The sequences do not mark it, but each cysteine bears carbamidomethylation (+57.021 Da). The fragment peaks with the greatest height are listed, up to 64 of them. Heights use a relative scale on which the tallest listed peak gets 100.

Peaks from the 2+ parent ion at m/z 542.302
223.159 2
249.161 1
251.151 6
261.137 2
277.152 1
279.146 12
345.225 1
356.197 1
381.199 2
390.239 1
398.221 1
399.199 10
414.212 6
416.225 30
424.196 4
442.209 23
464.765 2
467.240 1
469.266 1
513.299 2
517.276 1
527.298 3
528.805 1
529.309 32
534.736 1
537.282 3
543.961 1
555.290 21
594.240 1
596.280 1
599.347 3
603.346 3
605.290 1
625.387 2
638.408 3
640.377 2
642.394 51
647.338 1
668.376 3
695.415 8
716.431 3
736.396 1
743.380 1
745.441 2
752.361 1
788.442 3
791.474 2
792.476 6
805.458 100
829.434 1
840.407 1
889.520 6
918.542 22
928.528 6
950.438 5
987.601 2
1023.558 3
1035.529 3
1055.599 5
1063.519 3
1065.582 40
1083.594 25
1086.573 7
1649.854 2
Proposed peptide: (fo)-HIYLLPSGR (likely)
What each peak is:
- a2, 251.151
- b2-18, 261.137
- b2, 279.146
- internal-IYL, 390.239
- y4-17, 399.199
- a3, 414.212
- y4, 416.225
- b3-18, 424.196
- b3, 442.209
- a4, 527.298
- y5, 529.309
- b4-18, 537.282
- b4, 555.290
- y6, 642.394
- b5, 668.376
- y7, 805.458
- y8, 918.542
- prec, 1083.594

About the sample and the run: Species: Mus musculus. Sample conditions: extract: BONCAT-labelled protein enrichment (DBCO beads). Digested with trypsin. The mass spectrometer was timsTOF Pro.